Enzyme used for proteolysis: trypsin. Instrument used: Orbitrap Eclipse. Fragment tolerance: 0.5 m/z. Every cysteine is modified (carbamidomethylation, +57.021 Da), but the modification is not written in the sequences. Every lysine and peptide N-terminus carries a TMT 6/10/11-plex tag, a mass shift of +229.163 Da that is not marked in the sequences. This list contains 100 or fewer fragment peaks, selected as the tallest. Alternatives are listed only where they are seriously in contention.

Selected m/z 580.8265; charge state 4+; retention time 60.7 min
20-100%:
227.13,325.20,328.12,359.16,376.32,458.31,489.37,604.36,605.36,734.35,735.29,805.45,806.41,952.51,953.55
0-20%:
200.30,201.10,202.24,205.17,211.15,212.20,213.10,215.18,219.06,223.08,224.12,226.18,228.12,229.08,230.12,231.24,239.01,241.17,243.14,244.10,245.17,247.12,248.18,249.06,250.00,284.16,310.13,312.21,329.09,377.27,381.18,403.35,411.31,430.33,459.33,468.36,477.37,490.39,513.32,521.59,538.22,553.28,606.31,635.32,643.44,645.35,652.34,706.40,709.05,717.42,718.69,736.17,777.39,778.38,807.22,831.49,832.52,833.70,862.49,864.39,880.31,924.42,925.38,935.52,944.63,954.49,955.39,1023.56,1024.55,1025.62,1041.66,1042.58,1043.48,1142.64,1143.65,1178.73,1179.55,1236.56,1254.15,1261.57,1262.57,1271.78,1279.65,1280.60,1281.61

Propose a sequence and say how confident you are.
{"EVFEAFPETPINIDIK": 0.99}

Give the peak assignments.
| m/z | ion |
|---|---|
| 805.45 | b5 |
| 376.32 | y1 |
| 734.35 | b4 |
| 604.36 | y3 |
| 489.37 | y2 |
| 806.41 | b5 M+1 |
| 952.51 | b6 |
| 735.29 | b4 M+1 |
| 458.31 | b2 |
| 953.55 | b6 M+1 |
| 831.49 | y5 |
| 377.27 | y1 M+1 |
| 490.39 | y2 M+1 |
| 717.42 | y4 |
| 1041.66 | y7 |
| 706.40 | a4 |
| 832.52 | y5 M+1 |
| 777.39 | a5 |
| 1042.58 | y7 M+1 |
| 521.59 | y7 2+ |
| 459.33 | b2 M+1 |
| 430.33 | a2 |
| 1279.65 | b9 |
| 1280.60 | b9 M+1 |
| 245.17 | y2 2+ |
| 944.63 | y6 |
| 1178.73 | b8 |
| 1142.64 | y8 |
| 1143.65 | y8 M+1 |
| 1271.78 | y9 |

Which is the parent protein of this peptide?
Lysophospholipase D GDPD1 (Gdpd1, Q9CRY7), residues 138 to 153.